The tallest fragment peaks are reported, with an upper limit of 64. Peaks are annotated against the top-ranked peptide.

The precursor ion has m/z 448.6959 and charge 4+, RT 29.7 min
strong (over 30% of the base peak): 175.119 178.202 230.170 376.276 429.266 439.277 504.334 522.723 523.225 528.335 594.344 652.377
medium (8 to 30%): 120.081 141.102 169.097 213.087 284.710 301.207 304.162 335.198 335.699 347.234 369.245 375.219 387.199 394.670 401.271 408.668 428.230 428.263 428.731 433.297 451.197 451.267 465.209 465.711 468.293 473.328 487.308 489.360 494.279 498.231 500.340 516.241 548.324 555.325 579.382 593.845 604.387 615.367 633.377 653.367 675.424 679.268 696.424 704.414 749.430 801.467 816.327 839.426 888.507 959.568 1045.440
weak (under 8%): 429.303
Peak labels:
- y1 +R, 175.119
- y2 +E, 304.162
- y3 +M[+15.9949], 451.197
- b5, 679.268
- b6 +H, 816.327
- b6(2+), 408.668
- b7(2+) +L, 465.209
- b8(2+) +D, 522.723
- y3-CH4SO, 387.199
- y4-CH4SO, 516.241
Candidate: DERYDHLDPAEM[+15.9949]ER (prob. 0.90)
Mods: oxidation on M12
Precursor mass error: +0.8 ppm
Protein match: Heat shock 70 kDa protein 4L (Hspa4l, P48722)
Observed mass: 1790.754 Da
Residues whose order the peaks leave open: D1-D5, P9-E11

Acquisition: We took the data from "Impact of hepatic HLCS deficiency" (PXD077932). Derived from Mus musculus. Sample details: run type: fraction series; material: liver; genotype: Hlcs floxed; time: 24 h fasted; tmt mix: eGFP-injected control and iCre-injected Hlcs liver knockout; fraction: 15. The protease here was trypsin. Spectra from Orbitrap Fusion Lumos, fragmentation method HCD.